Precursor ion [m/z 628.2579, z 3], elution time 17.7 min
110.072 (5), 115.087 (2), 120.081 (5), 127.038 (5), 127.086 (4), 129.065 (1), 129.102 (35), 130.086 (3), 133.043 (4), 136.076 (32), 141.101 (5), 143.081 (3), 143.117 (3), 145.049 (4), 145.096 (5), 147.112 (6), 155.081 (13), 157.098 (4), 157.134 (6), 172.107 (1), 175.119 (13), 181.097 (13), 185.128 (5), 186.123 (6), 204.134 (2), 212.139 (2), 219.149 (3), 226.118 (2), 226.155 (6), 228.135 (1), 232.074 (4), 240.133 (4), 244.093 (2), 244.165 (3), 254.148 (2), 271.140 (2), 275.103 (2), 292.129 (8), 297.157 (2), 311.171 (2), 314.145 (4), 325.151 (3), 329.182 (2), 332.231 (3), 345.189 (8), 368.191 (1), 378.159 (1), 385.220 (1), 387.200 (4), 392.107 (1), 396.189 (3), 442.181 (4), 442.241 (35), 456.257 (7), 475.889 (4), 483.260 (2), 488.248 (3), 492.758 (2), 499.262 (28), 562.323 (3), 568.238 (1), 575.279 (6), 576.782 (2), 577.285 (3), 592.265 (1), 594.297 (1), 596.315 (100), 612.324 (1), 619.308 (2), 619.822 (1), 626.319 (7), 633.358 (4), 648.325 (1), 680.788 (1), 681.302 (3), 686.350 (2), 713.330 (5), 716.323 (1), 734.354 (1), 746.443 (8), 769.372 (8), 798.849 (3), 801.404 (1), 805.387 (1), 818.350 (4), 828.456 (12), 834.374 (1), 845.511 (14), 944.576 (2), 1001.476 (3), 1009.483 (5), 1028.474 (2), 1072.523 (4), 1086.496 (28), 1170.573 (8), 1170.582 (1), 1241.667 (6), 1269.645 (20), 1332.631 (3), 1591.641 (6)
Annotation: 175.12 = y1+ +R | 387.20 = y3+ +PD | 488.25 = y4+ +T | 575.28 = y5+ +S | 1086.50 = y9+ | 680.79 = y11++ +C[+57.0215]N | 1591.64 = y13+ +C[+57.0215]A | 292.13 = b2+ +YQ | 592.27 = y10-NH3++ | 275.10 = b2-NH3+ | 110.07 = H immonium | 133.04 = C(cam) immonium | 136.08 = Y immonium
First choice: YQC[+57.0215]AC[+57.0215]NPGYH[+57.0215]STPDR
Confidence in the match: likely
Observed mass: 1881.752 Da

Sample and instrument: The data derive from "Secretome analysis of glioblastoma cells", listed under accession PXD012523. The biological source of the sample is Homo sapiens. Sample conditions: strain: LN308 glioblastoma cell line; material: conditioned medium (secretome); medium: serum-free DMEM; extract: ethanol-precipitated proteins, tryptic digest. Proteins were subjected to digestion with trypsin. Instrument used: Q Exactive.